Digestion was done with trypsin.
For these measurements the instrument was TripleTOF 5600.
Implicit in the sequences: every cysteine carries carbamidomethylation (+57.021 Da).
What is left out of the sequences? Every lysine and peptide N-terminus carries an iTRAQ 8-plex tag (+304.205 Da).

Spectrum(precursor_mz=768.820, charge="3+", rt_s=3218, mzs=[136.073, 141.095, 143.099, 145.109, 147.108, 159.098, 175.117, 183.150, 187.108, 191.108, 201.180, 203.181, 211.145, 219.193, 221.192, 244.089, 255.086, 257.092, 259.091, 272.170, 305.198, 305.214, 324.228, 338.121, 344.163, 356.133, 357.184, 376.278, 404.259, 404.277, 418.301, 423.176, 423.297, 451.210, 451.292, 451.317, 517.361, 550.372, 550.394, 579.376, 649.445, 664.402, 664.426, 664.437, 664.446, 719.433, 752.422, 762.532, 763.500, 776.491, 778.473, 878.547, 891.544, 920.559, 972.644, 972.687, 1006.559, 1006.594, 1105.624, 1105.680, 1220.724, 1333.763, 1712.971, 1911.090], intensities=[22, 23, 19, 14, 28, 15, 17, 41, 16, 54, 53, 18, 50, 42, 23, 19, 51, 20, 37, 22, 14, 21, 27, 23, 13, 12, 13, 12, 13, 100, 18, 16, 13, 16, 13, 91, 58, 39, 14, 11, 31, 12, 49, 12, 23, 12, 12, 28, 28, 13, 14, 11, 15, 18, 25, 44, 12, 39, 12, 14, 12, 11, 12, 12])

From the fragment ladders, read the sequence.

Precursor at m/z 768.820 and 3+, hence neutral mass 2303.438 Da.

y series, C-terminal residue first, counted from water plus a proton (19.018):
y1 451.317: +432.299 = K(+304.21)
y2 550.394: +99.077 = V
y3 649.445: +99.051 = V
y4 762.532: +113.087 = L/I
y6 972.687: +210.155 = possibly L/I + P (order not shown)
Interval from the last y ion to the full peptide (MH+): 1331.76 = a gap, left open

b ladder (N-terminus first), start = proton (1.007):
b1 404.277: +403.270 = V with the terminal +304.21
b2 517.361: +113.084 = L/I
b3 664.437: +147.076 = F
b4 763.500: +99.063 = V
b5 891.544: +128.044 = Q

Given the precursor mass, the b ion at 891.544 and the y ion at 972.687 break bonds that are 441.22 apart: a gap, left open

That gives VLFVQ[441.22][210.155]LVVK; these steps do not settle the rest. L stands for leucine or isoleucine, which have the same mass.

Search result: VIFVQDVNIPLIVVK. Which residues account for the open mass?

The gap of 441.22 is DVNI, calculated 441.222.
The gap of 210.155 is PL, calculated 210.137.
Total: 2303.444 Da calculated, 2303.438 Da from the precursor.

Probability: 99%
Peaks accounted for: 305.214 whole tag | 324.228 internal IPL | 404.277 b1 | 423.297 internal PLIV | 451.317 y1 | 517.361 b2 | 550.394 y2 | 649.445 y3 | 664.437 b3 | 762.532 y4 | 763.500 b4 | 891.544 b5 | 972.687 y6 | 1006.594 b6